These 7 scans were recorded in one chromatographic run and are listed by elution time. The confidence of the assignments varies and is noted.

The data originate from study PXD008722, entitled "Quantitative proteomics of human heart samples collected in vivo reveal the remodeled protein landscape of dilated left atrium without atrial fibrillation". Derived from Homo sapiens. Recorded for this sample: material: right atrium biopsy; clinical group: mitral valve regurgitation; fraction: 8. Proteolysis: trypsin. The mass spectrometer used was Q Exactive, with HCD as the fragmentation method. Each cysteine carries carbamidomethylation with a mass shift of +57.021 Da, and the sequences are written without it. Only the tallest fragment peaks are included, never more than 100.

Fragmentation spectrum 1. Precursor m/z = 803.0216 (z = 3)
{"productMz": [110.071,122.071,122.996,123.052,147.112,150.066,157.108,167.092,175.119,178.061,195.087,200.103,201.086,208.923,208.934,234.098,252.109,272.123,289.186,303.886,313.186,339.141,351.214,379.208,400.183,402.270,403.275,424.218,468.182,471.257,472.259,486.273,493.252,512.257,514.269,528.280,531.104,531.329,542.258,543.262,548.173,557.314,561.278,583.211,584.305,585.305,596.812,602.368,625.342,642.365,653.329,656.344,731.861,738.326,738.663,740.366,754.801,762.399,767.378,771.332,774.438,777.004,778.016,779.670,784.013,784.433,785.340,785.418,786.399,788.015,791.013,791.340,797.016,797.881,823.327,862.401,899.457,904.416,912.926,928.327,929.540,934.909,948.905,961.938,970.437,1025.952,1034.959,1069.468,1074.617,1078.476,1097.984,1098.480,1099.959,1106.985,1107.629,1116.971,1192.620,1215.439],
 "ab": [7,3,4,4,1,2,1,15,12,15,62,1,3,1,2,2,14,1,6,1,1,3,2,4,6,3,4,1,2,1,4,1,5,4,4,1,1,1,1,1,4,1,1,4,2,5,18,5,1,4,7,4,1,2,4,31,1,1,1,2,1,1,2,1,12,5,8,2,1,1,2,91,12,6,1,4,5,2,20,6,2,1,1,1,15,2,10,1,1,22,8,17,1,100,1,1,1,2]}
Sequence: GHGSEDTEDSAEHRHHLP(ox)SHR
Certainty: 60%
Competing matches: GHGSEDTEDSAEHRHHLPSH(ox)R [15%]
Annotated peaks, taking the likeliest candidate: imm. H at 110.071; y_1-H2O at 157.108; a_2 at 167.092; y_1 at 175.119; b_2 at 195.087; AE internal at 201.086; b_3-H2O at 234.098; b_3 at 252.109; b_4 at 339.141; b_5 at 468.182; y_4 at 512.257; y_8^2 at 528.280; b_6 at 583.211; y_9^2 at 596.812; y_5 at 625.342; y_12-NH3^2 at 731.861; y_19^3 at 738.326; y_19^3 M+1 at 738.663; y_12^2 at 740.366; b_14^2 at 754.801; y_6 at 762.399; y_20^3 at 784.013; p-H2O^3 at 797.016; y_13^2 at 797.881; b_15^2 at 823.327; y_14^2 at 862.401; y_7 at 899.457; y_15-NH3^2 at 904.416; y_15^2 at 912.926; b_9 at 928.327; y_16^2 at 970.437; y_17-H2O^2 at 1025.952; y_17^2 at 1034.959; y_18-H2O^2 at 1069.468; y_18^2 at 1078.476; y_19-H2O^2 at 1097.984; y_19-NH3^2 at 1098.480; y_19^2 at 1106.985; b_20^2 at 1116.971; y_9 at 1192.620; b_12 at 1215.439

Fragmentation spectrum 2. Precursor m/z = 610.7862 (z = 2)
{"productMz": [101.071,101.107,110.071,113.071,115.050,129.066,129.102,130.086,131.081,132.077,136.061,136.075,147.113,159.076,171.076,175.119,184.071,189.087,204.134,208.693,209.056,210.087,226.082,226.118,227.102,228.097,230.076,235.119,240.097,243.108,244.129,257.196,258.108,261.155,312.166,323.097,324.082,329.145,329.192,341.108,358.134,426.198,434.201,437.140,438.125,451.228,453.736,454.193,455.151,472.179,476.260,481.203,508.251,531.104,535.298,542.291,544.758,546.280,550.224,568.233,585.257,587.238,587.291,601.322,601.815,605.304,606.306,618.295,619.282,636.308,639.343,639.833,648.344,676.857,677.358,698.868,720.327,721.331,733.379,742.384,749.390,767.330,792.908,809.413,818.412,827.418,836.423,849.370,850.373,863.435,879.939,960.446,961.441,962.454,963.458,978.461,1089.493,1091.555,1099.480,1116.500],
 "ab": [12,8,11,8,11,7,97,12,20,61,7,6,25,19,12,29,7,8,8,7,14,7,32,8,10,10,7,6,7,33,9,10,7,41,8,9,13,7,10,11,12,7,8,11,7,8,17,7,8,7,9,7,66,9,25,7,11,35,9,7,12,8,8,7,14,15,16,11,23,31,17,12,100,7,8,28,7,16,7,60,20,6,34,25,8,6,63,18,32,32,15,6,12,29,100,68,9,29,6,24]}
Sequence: NQDNLQGW(kyn)NK
Certainty: 90%
Modified residues: oxidation to kynurenine on W8
Calculated mass: 1219.5582 Da
Annotated peaks: imm. Q at 101.071; imm. K at 101.107; y_1-H2O at 129.102; y_1-NH3 at 130.086; y_1 at 147.113; b_2-NH3 at 226.082; b_2 at 243.108; y_2-NH3 at 244.129; y_2 at 261.155; b_3-NH3 at 341.108; b_3 at 358.134; y_3-NH3 at 434.201; y_3 at 451.228; b_4-NH3 at 455.151; b_4 at 472.179; y_4 at 508.251; y_9-H2O^2 at 544.758; b_5-NH3 at 568.233; b_5 at 585.257; y_5-NH3 at 619.282; y_5 at 636.308; y_6 at 749.390; y_7 at 863.435; y_8-H2O at 960.446; y_8-NH3 at 961.441; y_8 at 978.461; y_9-NH3 at 1089.493

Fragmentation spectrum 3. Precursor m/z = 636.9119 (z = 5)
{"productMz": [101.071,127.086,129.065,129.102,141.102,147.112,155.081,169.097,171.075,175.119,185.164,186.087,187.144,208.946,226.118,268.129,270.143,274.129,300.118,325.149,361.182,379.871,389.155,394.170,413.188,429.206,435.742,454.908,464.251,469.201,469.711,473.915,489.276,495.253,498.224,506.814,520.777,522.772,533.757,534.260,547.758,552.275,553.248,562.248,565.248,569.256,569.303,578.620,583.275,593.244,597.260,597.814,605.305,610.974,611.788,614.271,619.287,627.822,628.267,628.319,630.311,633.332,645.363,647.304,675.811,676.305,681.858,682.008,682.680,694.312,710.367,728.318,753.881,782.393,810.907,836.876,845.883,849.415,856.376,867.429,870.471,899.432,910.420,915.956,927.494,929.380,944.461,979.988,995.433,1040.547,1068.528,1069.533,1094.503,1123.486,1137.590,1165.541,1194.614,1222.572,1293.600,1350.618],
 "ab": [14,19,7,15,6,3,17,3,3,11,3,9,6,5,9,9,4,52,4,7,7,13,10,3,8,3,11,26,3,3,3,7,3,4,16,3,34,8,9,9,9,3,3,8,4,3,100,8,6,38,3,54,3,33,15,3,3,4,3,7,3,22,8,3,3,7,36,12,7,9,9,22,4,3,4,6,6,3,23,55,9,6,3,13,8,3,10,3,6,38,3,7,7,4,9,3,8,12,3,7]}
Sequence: GAP(ox)GEKGEGGPP(ox)GVAGPP(ox)GGSGPAGPP(ox)GPQGVKGER
Certainty: 65%
Annotated peaks: a_2 at 101.071; GP-CO internal at 127.086; b_2 at 129.065; PA-CO internal at 141.102; GP internal at 155.081; PA internal at 169.097; P(ox)G internal at 171.075; y_1 at 175.119; QG internal at 186.087; PQ internal at 226.118; GPP(ox) internal at 268.129; P(ox)GV internal at 270.143; P(ox)GE internal at 300.118; GGPP(ox) internal at 325.149; y_3 at 361.182; y_11^3 at 379.871; y_8^2 at 435.742; y_14^3 at 454.908; y_9^2 at 464.251; PP(ox)GGSG internal at 469.201; y_15^3 at 473.915; y_4 at 489.276; PP(ox)GVAG internal at 495.253; y_10^2 at 520.777; P(ox)GPQGV internal at 552.275; b_13-H2O^2 at 553.248; b_13^2 at 562.248; y_11^2 at 569.303; y_19^3 at 578.620; y_12^2 at 597.814; y_20^3 at 610.974; b_14^2 at 611.788; P(ox)GEKGE internal at 614.271; y_13^2 at 633.332; y_6 at 645.363; b_15^2 at 647.304; b_16^2 at 675.811; y_14^2 at 681.858; y_15^2 at 710.367; y_16^2 at 753.881; y_17^2 at 782.393; y_18^2 at 810.907; b_10 at 856.376; y_19^2 at 867.429; y_8 at 870.471; y_20^2 at 915.956; y_9 at 927.494; y_21^2 at 944.461; y_22^2 at 979.988; y_10 at 1040.547; b_13 at 1123.486; y_11 at 1137.590; y_12 at 1194.614; b_14 at 1222.572; b_15 at 1293.600; b_16 at 1350.618

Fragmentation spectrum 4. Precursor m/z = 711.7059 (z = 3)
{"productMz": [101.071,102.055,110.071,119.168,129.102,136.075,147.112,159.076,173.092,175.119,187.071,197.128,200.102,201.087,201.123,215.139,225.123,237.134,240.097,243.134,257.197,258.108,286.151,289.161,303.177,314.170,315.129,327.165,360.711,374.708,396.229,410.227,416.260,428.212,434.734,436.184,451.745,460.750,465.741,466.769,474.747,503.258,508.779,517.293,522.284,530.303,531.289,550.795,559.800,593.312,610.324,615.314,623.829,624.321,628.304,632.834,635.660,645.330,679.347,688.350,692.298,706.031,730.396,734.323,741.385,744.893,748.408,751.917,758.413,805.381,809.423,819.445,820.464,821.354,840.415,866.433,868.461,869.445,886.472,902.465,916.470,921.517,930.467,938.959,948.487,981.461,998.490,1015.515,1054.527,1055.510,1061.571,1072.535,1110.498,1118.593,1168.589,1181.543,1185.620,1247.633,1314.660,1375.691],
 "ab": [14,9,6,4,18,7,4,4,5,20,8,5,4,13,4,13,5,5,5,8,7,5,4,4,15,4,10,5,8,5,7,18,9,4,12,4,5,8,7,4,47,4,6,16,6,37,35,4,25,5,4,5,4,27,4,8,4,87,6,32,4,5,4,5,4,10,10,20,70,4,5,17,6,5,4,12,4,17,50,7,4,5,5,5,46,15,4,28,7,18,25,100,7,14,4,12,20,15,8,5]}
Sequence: KKHAD(-h2o)SVAELGEQIDNLQR
Certainty: 45%
Competing matches: KKHADS(-h2o)VAELGEQIDNLQR [40%]
Annotated peaks, taking the likeliest candidate: imm. Q at 101.071; imm. E at 102.055; imm. H at 110.071; b_2^2 at 129.102; GE-CO internal at 159.076; AE-CO internal at 173.092; y_1 at 175.119; GE internal at 187.071; AE internal at 201.087; EL-CO internal at 215.139; EL-H2O internal at 225.123; EQ-H2O internal at 240.097; EL internal at 243.134; b_2 at 257.197; EQ internal at 258.108; y_2-NH3 at 286.151; y_2 at 303.177; AEL internal at 314.170; GEQ internal at 315.129; b_7^2 at 374.708; b_8^2 at 410.227; y_3 at 416.260; LGEQ internal at 428.212; y_7-H2O^2 at 434.734; b_9-H2O^2 at 465.741; b_9^2 at 474.747; b_10-H2O^2 at 522.284; y_4 at 530.303; b_10^2 at 531.289; b_11-H2O^2 at 550.795; b_11^2 at 559.800; y_10^2 at 593.312; b_12-H2O^2 at 615.314; b_12^2 at 624.321; y_5-NH3 at 628.304; y_5 at 645.330; b_13-H2O^2 at 679.347; b_13^2 at 688.350; p-NH3^3 at 706.031; b_7-H2O at 730.396; y_6-NH3 at 741.385; b_14^2 at 744.893; b_7 at 748.408; y_6 at 758.413; b_8 at 819.445; y_7-H2O at 868.461; y_7-NH3 at 869.445; y_7 at 886.472; y_17^2 at 938.959; b_9 at 948.487; y_8-NH3 at 998.490; y_8 at 1015.515; y_9-H2O at 1054.527; y_9-NH3 at 1055.510; b_10 at 1061.571; y_9 at 1072.535; b_11 at 1118.593; y_10-NH3 at 1168.589; y_10 at 1185.620; b_12 at 1247.633; y_11 at 1314.660; b_13 at 1375.691

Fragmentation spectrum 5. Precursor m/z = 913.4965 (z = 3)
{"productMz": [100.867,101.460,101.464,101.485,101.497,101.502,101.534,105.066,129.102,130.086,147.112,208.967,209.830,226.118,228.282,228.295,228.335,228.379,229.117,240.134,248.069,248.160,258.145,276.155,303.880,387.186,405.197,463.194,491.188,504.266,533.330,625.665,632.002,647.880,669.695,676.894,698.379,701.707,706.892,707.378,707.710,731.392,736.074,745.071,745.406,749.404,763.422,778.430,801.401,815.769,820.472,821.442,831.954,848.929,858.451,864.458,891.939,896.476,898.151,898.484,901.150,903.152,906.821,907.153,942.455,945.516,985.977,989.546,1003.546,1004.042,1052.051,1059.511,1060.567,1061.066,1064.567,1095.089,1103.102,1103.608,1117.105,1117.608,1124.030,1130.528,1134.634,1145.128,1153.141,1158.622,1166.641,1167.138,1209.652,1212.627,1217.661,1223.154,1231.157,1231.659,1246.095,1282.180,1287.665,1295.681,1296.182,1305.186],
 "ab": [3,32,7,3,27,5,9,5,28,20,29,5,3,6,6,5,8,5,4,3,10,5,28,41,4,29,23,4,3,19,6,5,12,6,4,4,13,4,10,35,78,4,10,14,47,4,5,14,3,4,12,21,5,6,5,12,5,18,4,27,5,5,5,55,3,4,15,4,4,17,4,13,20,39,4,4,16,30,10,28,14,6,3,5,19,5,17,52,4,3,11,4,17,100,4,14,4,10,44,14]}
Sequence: RRITPLSLQTQGSSHETLNIVEEK at M+2
Certainty: 99%
Modified residues: none
Calculated mass: 2735.4566 Da
Annotated peaks: y_1-H2O at 129.102; y_1-NH3 at 130.086; y_1 at 147.112; y_2-H2O at 258.145; y_2 at 276.155; y_3-H2O at 387.186; y_3 at 405.197; y_4 at 504.266; b_9^2 at 533.330; b_11^2 at 647.880; y_6 at 731.392; b_14^2 at 763.422; b_15^2 at 831.954; b_16^2 at 896.476; p-H2O^3 at 906.821; p-NH3^3 at 907.153; y_8 at 945.516; b_18^2 at 1003.546; b_18^2 M+1 at 1004.042; b_19-NH3^2 at 1052.051; b_19^2 at 1060.567; b_19^2 M+1 at 1061.066; b_20^2 at 1117.105; b_20^2 M+1 at 1117.608; b_21^2 at 1166.641; b_21^2 M+1 at 1167.138; y_22^2 at 1212.627; b_22^2 at 1231.157; b_22^2 M+1 at 1231.659; y_23-NH3^2 at 1282.180; b_23^2 at 1295.681; b_23^2 M+1 at 1296.182

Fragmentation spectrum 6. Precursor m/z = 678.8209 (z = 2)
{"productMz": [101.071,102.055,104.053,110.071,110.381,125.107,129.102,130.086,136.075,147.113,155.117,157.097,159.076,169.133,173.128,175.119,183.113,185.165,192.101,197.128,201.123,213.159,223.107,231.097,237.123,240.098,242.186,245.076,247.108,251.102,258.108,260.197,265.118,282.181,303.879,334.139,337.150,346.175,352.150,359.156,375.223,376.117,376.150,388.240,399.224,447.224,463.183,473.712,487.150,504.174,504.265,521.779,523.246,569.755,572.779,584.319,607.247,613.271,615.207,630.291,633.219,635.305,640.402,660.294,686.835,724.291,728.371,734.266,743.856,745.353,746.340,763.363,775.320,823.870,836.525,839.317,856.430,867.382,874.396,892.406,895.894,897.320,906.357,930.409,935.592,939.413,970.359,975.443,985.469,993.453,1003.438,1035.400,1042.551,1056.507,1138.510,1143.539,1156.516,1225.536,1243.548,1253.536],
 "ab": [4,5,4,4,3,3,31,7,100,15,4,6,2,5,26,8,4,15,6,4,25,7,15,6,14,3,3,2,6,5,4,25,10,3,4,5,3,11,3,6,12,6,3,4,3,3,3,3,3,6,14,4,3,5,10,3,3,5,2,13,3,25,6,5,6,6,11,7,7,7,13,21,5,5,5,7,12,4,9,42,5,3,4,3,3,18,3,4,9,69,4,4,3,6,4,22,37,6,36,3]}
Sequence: LSYTQ(deam)QMEDLK
Certainty: 99%
Modified residues: deamidation on Q5
Calculated mass: 1355.6279 Da
Annotated peaks: imm. Q at 101.071; imm. E at 102.055; imm. M at 104.053; y_1-H2O at 129.102; y_1-NH3 at 130.086; imm. Y at 136.075; y_1 at 147.113; a_2 at 173.128; b_2-H2O at 183.113; b_2 at 201.123; SY-CO internal at 223.107; TQ(deam) internal at 231.097; YT-CO internal at 237.123; y_2-H2O at 242.186; ED internal at 245.076; YT-H2O internal at 247.108; SY internal at 251.102; Q(deam)Q internal at 258.108; y_2 at 260.197; YT internal at 265.118; SYT-H2O internal at 334.139; b_3-H2O at 346.175; SYT internal at 352.150; TQ(deam)Q internal at 359.156; y_3 at 375.223; MED internal at 376.117; b_4-H2O at 447.224; QMED internal at 504.174; y_4 at 504.265; y_9-H2O^2 at 569.755; y_10-H2O^2 at 613.271; y_5 at 635.305; y_6-H2O at 745.353; y_6-NH3 at 746.340; y_6 at 763.363; y_7-H2O at 874.396; y_7 at 892.406; y_8-H2O at 975.443; y_8 at 993.453; y_9-H2O at 1138.510; y_9 at 1156.516; y_10-H2O at 1225.536; y_10 at 1243.548

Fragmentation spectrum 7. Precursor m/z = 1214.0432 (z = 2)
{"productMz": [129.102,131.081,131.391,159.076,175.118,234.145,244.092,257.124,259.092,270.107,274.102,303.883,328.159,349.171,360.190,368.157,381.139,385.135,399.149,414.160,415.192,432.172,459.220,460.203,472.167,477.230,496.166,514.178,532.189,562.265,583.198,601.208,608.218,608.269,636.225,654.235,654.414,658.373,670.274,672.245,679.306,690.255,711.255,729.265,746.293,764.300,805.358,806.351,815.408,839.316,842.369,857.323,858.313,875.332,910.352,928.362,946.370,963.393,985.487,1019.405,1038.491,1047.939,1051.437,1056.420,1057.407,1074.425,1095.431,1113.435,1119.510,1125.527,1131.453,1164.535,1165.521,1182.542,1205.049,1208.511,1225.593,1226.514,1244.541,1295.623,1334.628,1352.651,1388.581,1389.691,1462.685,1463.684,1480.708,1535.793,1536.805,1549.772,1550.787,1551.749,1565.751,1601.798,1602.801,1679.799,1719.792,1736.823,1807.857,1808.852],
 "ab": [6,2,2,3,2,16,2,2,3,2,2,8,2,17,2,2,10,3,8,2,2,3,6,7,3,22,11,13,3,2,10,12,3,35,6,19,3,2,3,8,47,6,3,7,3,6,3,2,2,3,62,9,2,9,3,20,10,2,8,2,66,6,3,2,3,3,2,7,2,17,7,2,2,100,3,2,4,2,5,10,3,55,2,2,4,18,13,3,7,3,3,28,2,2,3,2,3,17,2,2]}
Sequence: EEGTDSAGQAQGIGSPVYAMQDSK at M+1
Certainty: 99%
Modified residues: none
Calculated mass: 2425.0703 Da
Annotated peaks: y_1-H2O at 129.102; GT-CO internal at 131.081; GT internal at 159.076; y_2 at 234.145; QD internal at 244.092; AGQ internal at 257.124; b_2 at 259.092; GTD internal at 274.102; QAQ internal at 328.159; y_3 at 349.171; PVY internal at 360.190; b_4-H2O at 399.149; y_4-H2O at 459.220; y_4-NH3 at 460.203; y_4 at 477.230; b_5-H2O at 514.178; b_5 at 532.189; PVYAM internal at 562.265; b_6-H2O at 601.208; y_5 at 608.269; b_7-H2O at 672.245; y_6 at 679.306; b_7 at 690.255; b_8-H2O at 729.265; y_7 at 842.369; b_9-H2O at 857.323; b_9-NH3 at 858.313; b_9 at 875.332; b_10-H2O at 928.362; b_10 at 946.370; y_9 at 1038.491; b_11-H2O at 1056.420; b_11-NH3 at 1057.407; b_11 at 1074.425; b_12-H2O at 1113.435; y_10 at 1125.527; b_12 at 1131.453; y_11-H2O at 1164.535; y_11-NH3 at 1165.521; y_11 at 1182.542; b_13-H2O at 1226.514; b_13 at 1244.541; y_12 at 1295.623; y_13-H2O at 1334.628; y_13 at 1352.651; b_15 at 1388.581; y_14-H2O at 1462.685; y_14-NH3 at 1463.684; y_14 at 1480.708; y_15 at 1551.749; y_16 at 1679.799; y_17-NH3 at 1719.792; y_17 at 1736.823; y_18 at 1807.857; y_18 M+1 at 1808.852